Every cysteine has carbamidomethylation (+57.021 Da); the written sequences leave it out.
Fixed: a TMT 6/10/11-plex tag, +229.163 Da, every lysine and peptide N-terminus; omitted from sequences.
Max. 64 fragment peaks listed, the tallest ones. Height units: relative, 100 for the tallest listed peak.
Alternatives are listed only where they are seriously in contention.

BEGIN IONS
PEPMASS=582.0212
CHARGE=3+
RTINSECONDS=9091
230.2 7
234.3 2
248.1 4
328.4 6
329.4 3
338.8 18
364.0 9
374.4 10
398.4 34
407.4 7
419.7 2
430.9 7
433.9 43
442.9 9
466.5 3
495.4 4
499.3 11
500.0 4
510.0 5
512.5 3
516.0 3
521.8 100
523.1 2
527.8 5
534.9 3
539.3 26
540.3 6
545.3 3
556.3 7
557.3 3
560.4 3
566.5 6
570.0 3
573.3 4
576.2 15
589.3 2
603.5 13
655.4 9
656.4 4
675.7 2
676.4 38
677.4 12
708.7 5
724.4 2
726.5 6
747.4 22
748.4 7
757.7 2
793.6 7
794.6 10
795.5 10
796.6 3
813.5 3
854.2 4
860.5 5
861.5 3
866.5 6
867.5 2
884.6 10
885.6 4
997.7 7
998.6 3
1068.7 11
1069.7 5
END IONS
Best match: VVAGVASALAHKY (very high)
Calculated monoisotopic mass: 1743.0449 Da
Error: -1.8 ppm
Explained intensity: 81%
Measured neutral mass: 1743.042 Da
Residues the ladder does not order: V1-V5
Fragment annotation: 521.8 is b12+++ | 433.9 is b8-H2O++ | 676.4 is y3 | 398.4 is b7-H2O++ | 539.3 is y2 | 747.4 is y4 | 338.8 is y3++ | 576.2 is precursor-H2O+++ | 603.5 is b11++ | 677.4 is y3 13C | 1068.7 is b10 | 499.3 is b3 or b9++ | 795.5 is b7-H2O | 884.6 is b8 | 374.4 is y4++ | 655.4 is b5 | 364.0 is b6++ or y8+++ | 442.9 is b8++ | 407.4 is b7++ | 748.4 is y4 13C | 997.7 is b9 | 726.5 is b6 | 866.5 is b8-H2O | 540.3 is y2 13C | 860.5 is y5 | 1069.7 is b10 13C | 510.0 is y7++ | 885.6 is b8 13C | 656.4 is b5 13C | 998.6 is b9 13C | 466.5 is y6++ | 796.6 is b7-H2O 13C | 813.5 is b7 | 545.3 is y8++ | 861.5 is y5 13C | 534.9 is b10++ | 867.5 is b8-H2O 13C

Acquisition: The sample derives from Rattus norvegicus. The sample: strain: Han Wistar (RjHan:WI); time: 12 weeks on diet; diet: CDAA and CSAA animals mixed in one TMT plex. The proteins had been digested by trypsin. Fragmentation was carried out by CID, with Orbitrap Fusion Lumos as the instrument. MS2 resolution: low (0.5 m/z tolerance).